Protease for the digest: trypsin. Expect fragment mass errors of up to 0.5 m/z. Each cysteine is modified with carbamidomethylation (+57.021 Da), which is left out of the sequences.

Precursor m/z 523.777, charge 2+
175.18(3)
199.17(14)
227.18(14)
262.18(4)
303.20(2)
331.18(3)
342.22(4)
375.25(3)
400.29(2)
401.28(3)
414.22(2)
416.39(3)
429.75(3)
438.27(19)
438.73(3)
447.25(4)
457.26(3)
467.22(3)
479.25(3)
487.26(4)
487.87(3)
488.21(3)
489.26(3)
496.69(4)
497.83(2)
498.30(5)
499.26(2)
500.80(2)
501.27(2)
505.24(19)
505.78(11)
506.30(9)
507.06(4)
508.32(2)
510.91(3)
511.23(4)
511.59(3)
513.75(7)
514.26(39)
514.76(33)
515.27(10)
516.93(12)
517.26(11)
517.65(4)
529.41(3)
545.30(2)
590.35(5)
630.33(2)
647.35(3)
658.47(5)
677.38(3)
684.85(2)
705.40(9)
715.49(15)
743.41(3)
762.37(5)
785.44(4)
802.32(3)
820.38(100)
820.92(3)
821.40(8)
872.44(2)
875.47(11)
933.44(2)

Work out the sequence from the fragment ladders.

Neutral precursor mass: 1045.539 Da, from m/z 523.777 at charge 2+.

y series | from C-terminus | start H2O + H+ (19.018):
y1 175.18: +156.16 = R
y2 262.18: +87.00 = S
y3 375.25: +113.07 = L/I
y4 489.26: +114.01 = N
y5 590.35: +101.09 = T
y6 705.40: +115.05 = D
y7 820.38: +114.98 = D
y8 933.44: +113.06 = L/I
Going from the last y ion to the whole peptide (MH+): 113.11 = L/I

Reading from the N-terminal end, the b series starts at a proton (1.007):
b2 227.18: +226.17 = a mass that would fit E + P, or L/I + L/I
b3 342.22: +115.04 = D
b4 457.26: +115.04 = D
b? 785.44: +328.18 = a stretch of undetermined residues
b? 872.44: +87.00 = S
Subtract the last b ion from the whole peptide (MH+, less water): 156.10 = R

Match = LIDDTNLSR, mass (calc.) = 1045.540 Da. The ladders do not distinguish L from I.

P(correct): 99%
Assigned peaks: 175.18 y1+ | 199.17 a2+ | 227.18 b2+ | 262.18 y2+ | 342.22 b3+ | 375.25 y3+ | 457.26 b4+ | 489.26 y4+ | 514.76 prec-H2O++ | 590.35 y5+ | 705.40 y6+ | 785.44 b7+ | 802.32 y7-H2O+ | 820.38 y7+ | 872.44 b8+ | 933.44 y8+